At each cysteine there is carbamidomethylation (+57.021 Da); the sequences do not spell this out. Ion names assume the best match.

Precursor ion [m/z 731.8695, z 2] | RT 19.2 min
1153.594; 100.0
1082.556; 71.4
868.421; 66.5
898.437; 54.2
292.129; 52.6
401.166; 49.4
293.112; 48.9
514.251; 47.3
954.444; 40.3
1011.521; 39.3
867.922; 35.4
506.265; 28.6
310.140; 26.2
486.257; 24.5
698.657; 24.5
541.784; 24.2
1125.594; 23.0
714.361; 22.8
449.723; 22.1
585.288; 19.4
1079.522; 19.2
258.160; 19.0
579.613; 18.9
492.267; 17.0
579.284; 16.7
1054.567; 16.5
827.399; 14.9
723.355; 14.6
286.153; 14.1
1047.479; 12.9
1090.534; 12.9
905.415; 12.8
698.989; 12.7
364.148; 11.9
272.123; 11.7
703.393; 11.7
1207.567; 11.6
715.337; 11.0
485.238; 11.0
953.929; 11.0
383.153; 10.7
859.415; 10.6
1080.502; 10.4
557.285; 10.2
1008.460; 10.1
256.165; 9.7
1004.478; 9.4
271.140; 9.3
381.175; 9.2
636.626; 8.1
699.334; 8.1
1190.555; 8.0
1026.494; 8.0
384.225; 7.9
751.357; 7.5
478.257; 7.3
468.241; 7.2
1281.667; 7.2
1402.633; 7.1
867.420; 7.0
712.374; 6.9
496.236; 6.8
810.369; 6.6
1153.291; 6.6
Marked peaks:
y2 310.14
y3 381.18
y10 1079.52
y11 1207.57
b3 256.17
b4 384.23
b9 898.44
b9 2+ 449.72
b10 1011.52
b10 2+ 506.27
b11 1082.56
b11 2+ 541.78
b12 1153.59
b13 1281.67
y2-H2O 292.13
y2-NH3 293.11
y3-NH3 364.15
y11-NH3 1190.56
a11 1054.57
a12 1125.59
parent-NH3 2+ 723.36
internal AAQ 271.14
Top hit: AAIQAGRDDLAAQY [high]
Molecular formula: C62H99N19O22 | Calculated monoisotopic mass: 1461.7212 Da | Error: +2.2 ppm | Matched intensity: 47% | Backbone bonds with an ion: 7 of 13 | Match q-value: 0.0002 | From protein: PspA/IM30 family protein (MXAN_5703, Q1D0I2) | Residues: 75-88 | Species: Myxococcus xanthus | Specificity: one end was not made by the enzyme

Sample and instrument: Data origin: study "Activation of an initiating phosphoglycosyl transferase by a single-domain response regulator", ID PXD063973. The analysed material came from Myxococcus xanthus DK 1622. Conditions of this sample: strain: DK1622 background; material: cells. The digesting enzyme was trypsin. Spectra were recorded on Orbitrap Exploris 480 using HCD fragmentation.